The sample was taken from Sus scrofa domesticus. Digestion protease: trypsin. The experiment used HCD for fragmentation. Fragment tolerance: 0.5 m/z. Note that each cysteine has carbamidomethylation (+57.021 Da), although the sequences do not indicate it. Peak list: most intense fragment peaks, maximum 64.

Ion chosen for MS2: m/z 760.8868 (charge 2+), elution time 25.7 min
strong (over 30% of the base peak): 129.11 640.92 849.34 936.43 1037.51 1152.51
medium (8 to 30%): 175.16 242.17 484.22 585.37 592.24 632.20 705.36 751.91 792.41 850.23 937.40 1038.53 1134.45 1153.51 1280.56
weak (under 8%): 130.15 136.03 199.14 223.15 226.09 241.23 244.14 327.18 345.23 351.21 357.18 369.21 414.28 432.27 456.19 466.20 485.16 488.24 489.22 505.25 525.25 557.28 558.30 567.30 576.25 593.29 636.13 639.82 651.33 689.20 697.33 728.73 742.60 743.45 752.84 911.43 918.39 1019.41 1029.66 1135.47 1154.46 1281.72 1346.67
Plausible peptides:
1) (+27.99)-VIKDTSGSISNTDR: 85%
PTMs: formylation on the N-terminus
Chemical formula: C61H105N19O26
Calculated mass: 1519.7478 Da
Mass error: +7.4 ppm
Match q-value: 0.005
Observed mass: 1519.759 Da
Labelled peaks:
175.16 → y1
505.25 → y4
592.24 → y5
705.36 → y6
792.41 → y7
849.34 → y8
936.43 → y9
1037.51 → y10
1152.51 → y11
1280.56 → y12
640.92 → y12++
697.33 → y13++
241.23 → b2
369.21 → b3
484.22 → b4
585.37 → b5
1346.67 → b13
488.24 → y4-NH3
918.39 → y9-H2O
1019.41 → y10-H2O
1134.45 → y11-H2O
223.15 → b2-H2O
351.21 → b3-H2O
466.20 → b4-H2O
567.30 → b5-H2O
911.43 → b9-H2O
456.19 → a4
751.91 → precursor-H2O++
485.16 → b4 isotope
593.29 → y5 isotope
850.23 → y8 isotope
937.40 → y9 isotope
1038.53 → y10 isotope
1153.51 → y11 isotope
1281.72 → y12 isotope